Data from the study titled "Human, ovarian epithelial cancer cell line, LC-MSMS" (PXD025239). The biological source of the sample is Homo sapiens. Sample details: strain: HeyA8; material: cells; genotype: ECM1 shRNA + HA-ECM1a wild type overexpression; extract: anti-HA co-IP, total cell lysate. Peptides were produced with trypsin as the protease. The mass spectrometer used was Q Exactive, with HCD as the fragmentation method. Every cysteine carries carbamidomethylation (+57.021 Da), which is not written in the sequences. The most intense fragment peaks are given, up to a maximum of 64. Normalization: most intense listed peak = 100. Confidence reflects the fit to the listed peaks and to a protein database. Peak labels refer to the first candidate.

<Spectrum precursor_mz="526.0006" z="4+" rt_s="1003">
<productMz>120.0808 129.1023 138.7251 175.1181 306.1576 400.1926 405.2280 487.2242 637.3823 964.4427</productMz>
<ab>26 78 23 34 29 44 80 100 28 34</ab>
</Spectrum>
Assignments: b4 (487.2242), y3 (405.2280), b3 (400.1926), y1 (175.1181), y2 (306.1576), F immonium (120.0808)
Top hit: RQDSLESMKFGDSNTVMR (strong, 90%)
Modifications: none | Chemical formula: C85H141N27O31S2 | Mass error: +0.2 ppm | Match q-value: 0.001 | From protein: Desmoplakin (DSP, P15924) | Location: 908-925 | Taxon: Homo sapiens